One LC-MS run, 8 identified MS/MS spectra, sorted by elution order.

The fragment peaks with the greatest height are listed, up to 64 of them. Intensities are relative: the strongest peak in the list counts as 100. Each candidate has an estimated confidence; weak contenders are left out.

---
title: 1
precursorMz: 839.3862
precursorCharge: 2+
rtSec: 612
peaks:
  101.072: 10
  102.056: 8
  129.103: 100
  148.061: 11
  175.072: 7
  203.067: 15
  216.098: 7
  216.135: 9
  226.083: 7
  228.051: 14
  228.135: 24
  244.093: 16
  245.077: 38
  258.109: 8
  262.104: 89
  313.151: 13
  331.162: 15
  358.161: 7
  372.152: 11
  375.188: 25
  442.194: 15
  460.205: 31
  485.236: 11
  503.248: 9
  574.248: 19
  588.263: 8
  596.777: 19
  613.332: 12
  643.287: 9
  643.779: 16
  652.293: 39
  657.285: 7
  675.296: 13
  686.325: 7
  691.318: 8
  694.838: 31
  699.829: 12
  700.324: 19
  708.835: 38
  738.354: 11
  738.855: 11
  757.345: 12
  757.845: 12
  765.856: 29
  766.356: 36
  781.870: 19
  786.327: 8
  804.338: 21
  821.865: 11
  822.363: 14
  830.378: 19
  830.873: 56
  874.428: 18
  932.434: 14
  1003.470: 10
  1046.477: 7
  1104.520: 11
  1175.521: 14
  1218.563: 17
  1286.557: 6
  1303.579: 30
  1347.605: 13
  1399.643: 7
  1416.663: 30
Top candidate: DSKENTEKNEQINE (99%)
Modified residues: none
Share of listed intensity explained: 81%
Residues the ladder does not order: none
Identified fragments:
148.061 y1
262.104 y2
375.188 y3
503.248 y4
874.428 y7
1003.470 y8
1104.520 y9
1218.563 y10
1347.605 y11
738.354 y12^2+
781.870 y13^2+
203.067 b2
331.162 b3
460.205 b4
574.248 b5
675.296 b6
804.338 b7
932.434 b8
1046.477 b9
1175.521 b10
588.263 b10^2+
1303.579 b11
652.293 b11^2+
1416.663 b12
708.835 b12^2+
765.856 b13^2+
244.093 y2-H2O
245.077 y2-NH3
358.161 y3-NH3
485.236 y4-H2O
313.151 b3-H2O
442.194 b4-H2O
657.285 b6-H2O
786.327 b7-H2O
1286.557 b11-NH3
643.287 b11-H2O^2+
643.779 b11-NH3^2+
1399.643 b12-NH3
699.829 b12-H2O^2+
700.324 b12-NH3^2+
757.345 b13-NH3^2+
175.072 a2
830.378 parent-H2O^2+
830.873 parent-NH3^2+
216.098 internal NT
216.135 internal SK
228.135 internal IN
258.109 internal EQ
372.152 internal NEQ
101.072 Q immonium
102.056 E immonium
738.855 y12^2+ isotope
757.845 b13-NH3^2+ isotope
766.356 b13^2+ isotope

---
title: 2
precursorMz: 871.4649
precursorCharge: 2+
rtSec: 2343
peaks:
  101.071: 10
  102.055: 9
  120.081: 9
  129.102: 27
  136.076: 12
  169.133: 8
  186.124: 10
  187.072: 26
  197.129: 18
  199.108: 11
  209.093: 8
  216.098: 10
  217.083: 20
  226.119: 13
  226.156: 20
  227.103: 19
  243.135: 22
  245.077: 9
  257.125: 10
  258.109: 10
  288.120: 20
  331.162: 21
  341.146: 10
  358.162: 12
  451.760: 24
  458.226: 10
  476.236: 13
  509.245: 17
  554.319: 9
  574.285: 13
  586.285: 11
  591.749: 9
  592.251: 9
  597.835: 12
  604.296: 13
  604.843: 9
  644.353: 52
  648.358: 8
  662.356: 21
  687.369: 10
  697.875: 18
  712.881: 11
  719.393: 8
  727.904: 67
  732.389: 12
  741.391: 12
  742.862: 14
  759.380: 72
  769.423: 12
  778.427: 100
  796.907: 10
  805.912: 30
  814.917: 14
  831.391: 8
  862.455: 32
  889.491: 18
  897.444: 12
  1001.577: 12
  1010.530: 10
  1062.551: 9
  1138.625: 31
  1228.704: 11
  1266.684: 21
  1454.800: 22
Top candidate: ADTPENLRLKQQSEL (99%)
Modified residues: none
Share of listed intensity explained: 56%
Residues the ladder does not order: A1-D2, P4-E5, N6-L7
Identified fragments:
476.236 y4
604.296 y5
732.389 y6
1001.577 y8
1228.704 y10
1454.800 y12
727.904 y12^2+
778.427 y13^2+
187.072 b2
288.120 b3
897.444 b8
1010.530 b9
1138.625 b10
1266.684 b11
697.875 b12^2+
741.391 b13^2+
805.912 b14^2+
243.135 y2-H2O
458.226 y4-H2O
586.285 y5-H2O
719.393 y12-NH3^2+
769.423 y13-H2O^2+
796.907 b14-H2O^2+
862.455 parent-H2O^2+
199.108 internal TP
209.093 internal PE-H2O
216.098 internal QS
217.083 internal DT
227.103 internal PE
257.125 internal QQ
341.146 internal PEN
101.071 Q immonium
102.055 E immonium

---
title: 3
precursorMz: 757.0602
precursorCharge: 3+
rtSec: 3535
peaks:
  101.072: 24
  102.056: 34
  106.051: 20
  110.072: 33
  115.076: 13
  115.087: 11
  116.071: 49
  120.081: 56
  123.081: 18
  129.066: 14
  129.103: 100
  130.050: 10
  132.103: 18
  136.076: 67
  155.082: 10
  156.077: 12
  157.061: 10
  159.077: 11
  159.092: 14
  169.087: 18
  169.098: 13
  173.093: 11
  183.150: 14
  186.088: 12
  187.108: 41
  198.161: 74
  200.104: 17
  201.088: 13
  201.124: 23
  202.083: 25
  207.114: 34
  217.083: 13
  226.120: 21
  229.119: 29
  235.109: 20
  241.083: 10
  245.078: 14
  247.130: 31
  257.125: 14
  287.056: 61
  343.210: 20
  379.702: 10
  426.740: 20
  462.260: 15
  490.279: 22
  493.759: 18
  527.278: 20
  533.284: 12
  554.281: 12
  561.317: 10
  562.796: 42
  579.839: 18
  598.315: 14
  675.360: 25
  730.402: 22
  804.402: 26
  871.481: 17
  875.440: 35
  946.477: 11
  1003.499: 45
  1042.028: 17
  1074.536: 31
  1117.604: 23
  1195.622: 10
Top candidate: SNPAVRTAAANAAAGAAENAFRAP (99%)
Modified residues: none
Share of listed intensity explained: 39%
Residues the ladder does not order: S1-N2, P3-N11
Identified fragments:
116.071 y1
187.108 y2
343.210 y3
490.279 y4
561.317 y5
675.360 y6
804.402 y7
875.440 y8
946.477 y9
1003.499 y10
1074.536 y11
202.083 b2
527.278 b11^2+
562.796 b12^2+
1195.622 b13
598.315 b13^2+
1042.028 b22^2+
169.098 y2-H2O
554.281 b12-NH3^2+
200.104 internal AAG
257.125 internal AAN
102.056 E immonium
120.081 F immonium

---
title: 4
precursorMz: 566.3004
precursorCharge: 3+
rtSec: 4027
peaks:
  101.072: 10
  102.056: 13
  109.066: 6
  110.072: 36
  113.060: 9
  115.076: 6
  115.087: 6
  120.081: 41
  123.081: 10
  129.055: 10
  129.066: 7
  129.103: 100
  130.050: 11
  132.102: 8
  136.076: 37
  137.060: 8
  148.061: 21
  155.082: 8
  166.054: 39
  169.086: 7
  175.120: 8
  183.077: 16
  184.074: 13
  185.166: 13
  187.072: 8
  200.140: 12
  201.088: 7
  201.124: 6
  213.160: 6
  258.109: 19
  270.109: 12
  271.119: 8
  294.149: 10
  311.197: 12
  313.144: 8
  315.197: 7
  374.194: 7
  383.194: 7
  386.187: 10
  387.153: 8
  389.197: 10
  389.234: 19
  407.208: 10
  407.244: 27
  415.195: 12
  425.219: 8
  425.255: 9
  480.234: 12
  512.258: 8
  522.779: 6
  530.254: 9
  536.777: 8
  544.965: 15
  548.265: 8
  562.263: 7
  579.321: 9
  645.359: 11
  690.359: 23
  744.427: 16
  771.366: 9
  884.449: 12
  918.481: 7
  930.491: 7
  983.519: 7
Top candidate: (+42.01)-TRDFKPGDLIFAKM(+15.99) (99%)
Modified residues: acetylation on the N-terminus and oxidation on M14
Share of listed intensity explained: 22%
Residues the ladder does not order: T1-D3, P6-D8, F11-A12
Identified fragments:
166.054 y1
294.149 y2
512.258 y4
415.195 b3
562.263 b4
690.359 b5
480.234 b8^2+
536.777 b9^2+
102.056 y1-CH4SO
544.965 parent-CH4SO^3+
120.081 F immonium

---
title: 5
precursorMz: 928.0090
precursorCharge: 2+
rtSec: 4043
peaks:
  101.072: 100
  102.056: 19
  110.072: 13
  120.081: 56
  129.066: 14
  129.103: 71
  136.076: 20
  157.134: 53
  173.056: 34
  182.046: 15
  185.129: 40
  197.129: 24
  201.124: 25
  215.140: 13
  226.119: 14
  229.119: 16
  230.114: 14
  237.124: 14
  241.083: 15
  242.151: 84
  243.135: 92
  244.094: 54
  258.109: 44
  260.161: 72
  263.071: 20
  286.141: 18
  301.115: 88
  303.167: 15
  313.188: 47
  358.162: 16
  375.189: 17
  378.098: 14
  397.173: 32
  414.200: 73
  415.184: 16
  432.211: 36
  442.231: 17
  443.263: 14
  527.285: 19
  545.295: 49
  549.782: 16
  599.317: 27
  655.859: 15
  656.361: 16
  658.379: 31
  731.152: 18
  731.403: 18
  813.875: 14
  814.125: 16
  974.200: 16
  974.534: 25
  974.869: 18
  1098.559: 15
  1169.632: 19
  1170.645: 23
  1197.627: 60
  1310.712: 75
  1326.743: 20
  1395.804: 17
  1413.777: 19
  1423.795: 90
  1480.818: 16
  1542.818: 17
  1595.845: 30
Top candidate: AIQESGVERQVLLGDQI (99%)
Modified residues: none
Share of listed intensity explained: 76%
Residues the ladder does not order: A1-I2, G6-V7, E8-Q10, Q16-I17
Identified fragments:
260.161 y2
375.189 y3
432.211 y4
545.295 y5
658.379 y6
1170.645 y10
1326.743 y12
1413.777 y13
1542.818 y14
185.129 b2
313.188 b3
442.231 b4
1098.559 b10
549.782 b10^2+
1197.627 b11
599.317 b11^2+
1310.712 b12
655.859 b12^2+
1423.795 b13
1480.818 b14
1595.845 b15
242.151 y2-H2O
243.135 y2-NH3
358.162 y3-NH3
414.200 y4-H2O
415.184 y4-NH3
527.285 y5-H2O
157.134 a2
1169.632 a11
1395.804 a13
173.056 internal GD
201.124 internal VE-CO
229.119 internal VE
230.114 internal QE-CO
244.094 internal DQ
258.109 internal QE
286.141 internal GVE
301.115 internal GDQ
101.072 Q immonium
102.056 E immonium
656.361 b12^2+ isotope

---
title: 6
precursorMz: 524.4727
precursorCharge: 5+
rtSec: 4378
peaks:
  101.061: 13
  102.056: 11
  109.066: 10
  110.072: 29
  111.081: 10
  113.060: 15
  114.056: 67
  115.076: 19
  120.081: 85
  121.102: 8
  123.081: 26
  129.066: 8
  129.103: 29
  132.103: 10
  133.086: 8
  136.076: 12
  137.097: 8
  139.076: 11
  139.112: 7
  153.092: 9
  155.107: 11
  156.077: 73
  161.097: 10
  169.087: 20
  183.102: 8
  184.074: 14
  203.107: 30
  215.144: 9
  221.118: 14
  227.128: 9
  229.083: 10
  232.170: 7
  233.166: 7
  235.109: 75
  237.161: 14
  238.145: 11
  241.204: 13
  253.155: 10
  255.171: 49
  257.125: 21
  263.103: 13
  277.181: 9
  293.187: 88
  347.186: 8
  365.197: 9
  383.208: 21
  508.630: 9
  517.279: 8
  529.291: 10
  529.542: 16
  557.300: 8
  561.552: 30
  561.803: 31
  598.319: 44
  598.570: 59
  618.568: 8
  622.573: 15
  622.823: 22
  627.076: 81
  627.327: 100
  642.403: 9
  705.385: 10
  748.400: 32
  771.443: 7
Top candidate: (+42.01)-ADFEDRVSDEEKVRIAAKFITH (90%)
Modified residues: acetylation on the N-terminus
Share of listed intensity explained: 25%
Residues the ladder does not order: D5-D9, K12-K18, F19-I20
Identified fragments:
156.077 y1
257.125 y2
129.066 y2^2+
517.279 y4
642.403 y11^2+
771.443 y13^2+
705.385 y18^3+
748.400 y19^3+
114.056 b1
229.083 b2
102.056 E immonium
110.072 H immonium
120.081 F immonium

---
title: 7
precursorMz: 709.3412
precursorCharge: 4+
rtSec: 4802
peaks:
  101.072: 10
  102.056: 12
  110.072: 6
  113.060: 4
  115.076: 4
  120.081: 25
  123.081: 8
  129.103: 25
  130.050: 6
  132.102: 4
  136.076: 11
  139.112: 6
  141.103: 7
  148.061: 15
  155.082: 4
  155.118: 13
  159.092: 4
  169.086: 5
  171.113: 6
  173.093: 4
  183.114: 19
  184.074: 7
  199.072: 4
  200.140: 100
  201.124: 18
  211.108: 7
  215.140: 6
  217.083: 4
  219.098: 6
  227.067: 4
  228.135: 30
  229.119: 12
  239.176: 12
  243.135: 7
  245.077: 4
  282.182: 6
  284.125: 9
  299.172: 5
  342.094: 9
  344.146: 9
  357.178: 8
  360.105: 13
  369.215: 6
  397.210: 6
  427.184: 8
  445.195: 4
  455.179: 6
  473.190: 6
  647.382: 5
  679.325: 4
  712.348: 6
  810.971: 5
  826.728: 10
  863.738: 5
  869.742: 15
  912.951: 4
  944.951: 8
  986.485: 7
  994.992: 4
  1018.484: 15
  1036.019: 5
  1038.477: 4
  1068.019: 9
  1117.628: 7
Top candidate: NLEDDIVFNTFRM(+15.99)GKAFQKEDTAE (90%)
Modified residues: oxidation on M13
Share of listed intensity explained: 66%
Residues the ladder does not order: N1-L2, D4-I6, N9-K15, A16-T22
Identified fragments:
148.061 y1
219.098 y2
1038.477 y9
944.951 y16^2+
1018.484 y17^2+
679.325 y17^3+
1068.019 y18^2+
712.348 y18^3+
826.728 y21^3+
869.742 y22^3+
228.135 b2
357.178 b3
130.050 y1-H2O
912.951 y16-CH4SO^2+
986.485 y17-CH4SO^2+
1036.019 y18-CH4SO^2+
211.108 b2-NH3
455.179 b4-NH3
200.140 a2
155.082 internal TA-H2O
173.093 internal TA
199.072 internal DT-H2O
201.124 internal DI-CO
215.140 internal LE-CO
217.083 internal DT
227.067 internal ED-H2O
229.119 internal DI
243.135 internal LE
245.077 internal ED
342.094 internal EDD-H2O
344.146 internal DDI
360.105 internal EDD
473.190 internal LEDD
101.072 Q immonium
102.056 E immonium
120.081 F immonium

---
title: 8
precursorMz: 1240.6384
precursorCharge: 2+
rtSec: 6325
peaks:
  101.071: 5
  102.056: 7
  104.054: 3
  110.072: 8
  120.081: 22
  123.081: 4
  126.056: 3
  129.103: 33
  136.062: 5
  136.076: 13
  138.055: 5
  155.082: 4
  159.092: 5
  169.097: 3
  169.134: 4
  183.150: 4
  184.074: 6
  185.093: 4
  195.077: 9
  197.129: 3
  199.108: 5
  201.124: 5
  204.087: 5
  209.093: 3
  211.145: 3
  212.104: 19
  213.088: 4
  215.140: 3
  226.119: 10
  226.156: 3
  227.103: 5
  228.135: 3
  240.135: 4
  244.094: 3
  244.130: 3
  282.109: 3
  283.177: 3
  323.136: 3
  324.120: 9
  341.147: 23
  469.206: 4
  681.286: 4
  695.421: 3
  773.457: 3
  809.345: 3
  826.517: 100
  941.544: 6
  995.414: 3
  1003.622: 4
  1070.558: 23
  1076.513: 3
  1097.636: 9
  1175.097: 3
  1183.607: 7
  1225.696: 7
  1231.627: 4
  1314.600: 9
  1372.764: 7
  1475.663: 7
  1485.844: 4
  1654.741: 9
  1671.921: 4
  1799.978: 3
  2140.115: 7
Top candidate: NPEPQDQGELFQGVDPRALASVL (99%)
Modified residues: none
Share of listed intensity explained: 66%
Residues the ladder does not order: P4-D6, G8-E9, G13-V14, P16-L23
Identified fragments:
826.517 y8
941.544 y9
1097.636 y11
1225.696 y12
1372.764 y13
1485.844 y14
1671.921 y16
1799.978 y17
2140.115 y20
1070.558 y20^2+
1183.607 y22^2+
212.104 b2
341.147 b3
681.286 b6
809.345 b7
995.414 b9
1654.741 b15
195.077 b2-NH3
323.136 b3-H2O
324.120 b3-NH3
1231.627 parent-H2O^2+
185.093 internal DP-CO
199.108 internal PE-CO
209.093 internal PE-H2O
213.088 internal DP
226.119 internal PQ
227.103 internal PE
244.094 internal QD
469.206 internal PQDQ
101.071 Q immonium
102.056 E immonium
120.081 F immonium

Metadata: organism=Mus musculus. Recorded for this sample: material: brain; strain: C57BL/KS; genotype: Lepr db/+; health: lean control; time: age 15 weeks. The experiment did not involve protease digestion of the sample. Fragmented using HCD.